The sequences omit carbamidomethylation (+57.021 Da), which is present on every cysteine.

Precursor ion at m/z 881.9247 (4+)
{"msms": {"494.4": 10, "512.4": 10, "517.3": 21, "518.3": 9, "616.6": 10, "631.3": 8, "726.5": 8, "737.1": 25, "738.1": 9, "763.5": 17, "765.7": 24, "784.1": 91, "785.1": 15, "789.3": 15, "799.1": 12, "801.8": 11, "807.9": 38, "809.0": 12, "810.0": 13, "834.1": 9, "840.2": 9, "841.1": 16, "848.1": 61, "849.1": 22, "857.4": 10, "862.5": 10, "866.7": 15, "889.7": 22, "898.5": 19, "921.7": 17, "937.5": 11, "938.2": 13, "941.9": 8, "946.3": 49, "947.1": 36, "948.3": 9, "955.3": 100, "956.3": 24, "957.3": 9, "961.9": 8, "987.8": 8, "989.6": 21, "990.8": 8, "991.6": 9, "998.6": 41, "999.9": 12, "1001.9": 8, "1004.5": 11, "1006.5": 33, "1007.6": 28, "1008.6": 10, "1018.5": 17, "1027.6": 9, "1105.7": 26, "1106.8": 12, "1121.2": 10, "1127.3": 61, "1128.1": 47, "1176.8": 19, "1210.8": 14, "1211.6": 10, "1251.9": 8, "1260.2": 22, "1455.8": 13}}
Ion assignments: 955.3 is b18(2+); 848.1 is b16(2+); 946.3 is b18-H2O(2+); 998.6 is b19(2+); 1006.5 is y8; 1105.7 is y9; 737.1 is y13(2+); 765.7 is y14(2+); 1260.2 is b25(2+); 989.6 is y8-NH3 or b19-H2O(2+); 517.3 is y4; 1176.8 is y10; 898.5 is b17(2+); 763.5 is y6; 1210.8 is b24(2+); 1106.8 is y9+i; 616.6 is y5; 518.3 is y4+i
Sequence: CPAGVVPACHNSEDTVTISGPQAAVNEFVEQLK
Estimated confidence: 90%
PTMs: only the fixed ones; Theoretical neutral mass: 3523.6712 Da; Precursor error: -0.4 ppm; Explained intensity: 40%; Backbone bonds with an ion: 11 of 32; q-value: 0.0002; Protein: Fatty acid synthase (Fasn, P19096); Residues: 634-666; Organism: Mus musculus; Observed mass: 3523.670 Da

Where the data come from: The material is from Mus musculus. Conditions of this sample: run type: fraction series; material: brain; extract: whole proteome, in-gel tryptic digest; fraction: 2. enzyme=trypsin. Mass spectrometer: LTQ Orbitrap. Fragmentation method: CID. Fragment m/z values are accurate only to about 0.5.